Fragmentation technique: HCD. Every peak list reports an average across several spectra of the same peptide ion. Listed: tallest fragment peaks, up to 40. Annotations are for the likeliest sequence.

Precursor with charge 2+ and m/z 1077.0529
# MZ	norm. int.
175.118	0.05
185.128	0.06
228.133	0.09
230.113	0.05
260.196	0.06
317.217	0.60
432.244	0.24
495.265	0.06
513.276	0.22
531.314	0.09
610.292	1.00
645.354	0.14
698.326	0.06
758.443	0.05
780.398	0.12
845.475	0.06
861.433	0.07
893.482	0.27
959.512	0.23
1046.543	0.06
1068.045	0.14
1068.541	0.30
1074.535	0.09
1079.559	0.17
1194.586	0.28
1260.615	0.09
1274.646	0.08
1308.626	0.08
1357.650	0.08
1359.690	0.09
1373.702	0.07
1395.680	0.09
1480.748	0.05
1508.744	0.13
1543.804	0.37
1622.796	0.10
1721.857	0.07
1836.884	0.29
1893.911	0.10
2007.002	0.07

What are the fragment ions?
y2 +IK = 260.196, y3 +G = 317.217, y4 +D = 432.244, y5 +V = 531.314, y6 +N = 645.354, y7 +L = 758.443, y8 +S = 845.475, y9 +N = 959.512, y10 +D = 1074.535, y11 +W = 1260.615, y12 +L = 1373.702, y14 +GL = 1543.804, b4 = 495.265, b5 +N[Deamidated] = 610.292, b7 +GL = 780.398, b8 +L = 893.482, b9 +W = 1079.559, b10 +D = 1194.586, b11 +N = 1308.626, b13 +SL = 1508.744, b14 +N = 1622.796, b15 +V = 1721.857, b15(2+) = 861.433, b16 +D = 1836.884, b17 +G = 1893.911, b18 +I = 2007.002, a13 = 1480.748, precursor-18(2+) = 1068.045, precursor-17(2+) = 1068.541, int LN = 228.133

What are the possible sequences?
Q[Gln->pyro-Glu]LNRN[Deamidated]GLLWDNSLNVDGIK
Confidence: secure, 98%

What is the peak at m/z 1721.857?
That peak, m/z 1721.857, is b15: the first 15 residues (QLNRNGLLWDNSLNV), charge 1+.

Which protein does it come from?
D-alanyl-D-alanine carboxypeptidase DacA (dacA, P0AEB2), residues 224 to 242.

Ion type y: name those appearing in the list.
y2, y3, y4, y5, y6, y7, y8, y9, y10, y11, y12 and y14.